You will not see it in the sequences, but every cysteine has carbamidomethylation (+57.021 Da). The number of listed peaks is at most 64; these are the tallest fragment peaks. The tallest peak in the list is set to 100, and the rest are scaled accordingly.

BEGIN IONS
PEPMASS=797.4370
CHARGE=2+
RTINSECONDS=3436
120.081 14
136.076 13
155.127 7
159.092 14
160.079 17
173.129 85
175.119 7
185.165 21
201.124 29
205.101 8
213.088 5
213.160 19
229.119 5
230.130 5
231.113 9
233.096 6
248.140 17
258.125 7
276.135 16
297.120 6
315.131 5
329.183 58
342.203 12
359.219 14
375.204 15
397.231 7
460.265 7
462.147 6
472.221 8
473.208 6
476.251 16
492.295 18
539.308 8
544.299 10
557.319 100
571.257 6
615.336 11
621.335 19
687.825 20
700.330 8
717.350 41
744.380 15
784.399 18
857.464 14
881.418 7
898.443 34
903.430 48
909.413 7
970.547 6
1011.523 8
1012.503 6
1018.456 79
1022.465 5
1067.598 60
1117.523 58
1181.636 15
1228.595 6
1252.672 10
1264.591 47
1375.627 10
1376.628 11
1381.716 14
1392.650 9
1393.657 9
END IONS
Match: IVEANPLLEAFGNAK(+8.01)
Certainty: 99%
Close rivals: none found
PTMs: a heavy SILAC label on K15
Elemental formula: C66[13C]6H116N16[15N]2O22
Share of listed intensity explained: 20%
Protein: Unconventional myosin-VI (MYO6, Q9UM54)
Residues the ladder does not order: I1-V2, G12-A14
Peak labels: {"y_1": 155.127, "y_4": 397.231, "y_5": 544.299, "y_6": 615.336, "y_7": 744.380, "y_8": 857.464, "y_9": 970.547, "y_10": 1067.598, "y_11": 1181.636, "y_12": 1252.672, "y_13": 1381.716, "b_2": 213.160, "b_3": 342.203, "a_2": 185.165, "imm(F)": 120.081}

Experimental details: Sample: Homo sapiens. Recorded for this sample: strain: PC-3; material: cells; extract: streptavidin pull-down of APEX-biotinylated proteins; silac mix: light empty-vector APEX control and heavy APEX-G3BP1. Cleaved with trypsin. These are HCD spectra acquired on Orbitrap Fusion Lumos.